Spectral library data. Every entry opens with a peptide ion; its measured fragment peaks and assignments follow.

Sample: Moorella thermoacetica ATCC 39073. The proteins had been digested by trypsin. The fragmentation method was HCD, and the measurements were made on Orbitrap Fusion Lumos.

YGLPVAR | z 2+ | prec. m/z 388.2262
	110.072:0.028
	120.081:0.165
	127.087:0.044
	129.103:0.074
	130.087:0.038
	136.076:0.429 Y immonium
	141.102:0.019
	143.118:0.024
	147.044:0.025
	147.113:0.057
	148.076:0.033
	155.082:0.025
	158.093:0.040 y1-NH3
	159.077:0.020
	169.097:0.032
	169.134:0.092 internal PV-CO
	173.128:0.022
	175.088:0.024
	175.119:0.221 y1
	178.252:0.022
	185.165:0.099
	186.124:0.019
	193.097:0.071 a2
	197.129:0.055 internal PV
	213.160:0.023
	217.098:0.077
	217.136:0.033
	221.092:0.246 b2
	221.642:0.201 y4++
	229.130:0.041 y2-NH3
	237.135:0.018
	245.092:0.036
	246.156:0.064 y2
	246.182:0.017
	252.134:0.027
	255.145:0.023
	258.164:0.019
	262.119:0.021
	268.167:0.041 internal GLP
	270.145:0.043
	272.172:0.028
	273.175:0.029
	289.127:0.018
	328.200:0.019 y3-NH3
	345.225:0.111 y3
	349.715:0.026
	350.221:0.018
	351.203:0.021
	372.834:0.019
	403.212:0.023
	418.267:0.018
	424.266:0.025 y4-H2O
	425.251:0.100 y4-NH3
	442.277:1.000 y4
	462.295:0.016
	515.321:0.091
	532.253:0.049
	548.280:0.023
	555.362:0.084 y5
	565.310:0.130
	612.383:0.396 y6
	629.359:0.018
	644.378:0.016
	664.378:0.052
Estimated confidence: confident

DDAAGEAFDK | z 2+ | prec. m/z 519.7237
	110.071:0.029
	129.103:0.073 y1-H2O
	130.087:0.026 y1-NH3
	136.076:0.063
	147.113:0.063 y1
	149.045:0.217
	155.082:0.027
	157.134:0.030
	167.056:0.135
	173.092:0.088
	175.119:0.129
	178.249:0.093
	185.056:0.101
	187.072:0.026
	187.144:0.236
	201.087:0.109
	203.066:0.091 a2
	204.134:0.025
	215.139:0.064
	221.085:0.034
	223.064:0.045
	231.062:0.217 b2
	239.094:0.079
	256.094:0.025
	258.109:0.039
	262.140:0.058 y2
	277.156:0.029
	281.051:0.182
	283.030:0.029
	284.126:0.064
	299.022:0.025
	299.062:1.000
	302.099:0.122 b3
	302.136:0.059
	344.977:0.213
	358.217:0.024
	359.029:0.143
	359.243:0.029
	404.227:0.028
	409.211:0.068 y3
	415.037:0.261
	480.248:0.055 y4
	488.284:0.034
	496.256:0.032
	502.243:0.040
	510.746:0.030
	549.250:0.035
	553.274:0.213
	584.377:0.040
	603.310:0.075
	624.311:0.341
	666.310:0.243 y6
	669.217:0.025
	674.346:0.078
	699.410:0.024
	712.305:0.025
	737.354:0.198 y7
	795.474:0.024
	808.383:0.112 y8
	824.383:0.061
	825.399:0.045
	838.444:0.150
	909.548:0.030
	939.442:0.029
Estimated confidence: confident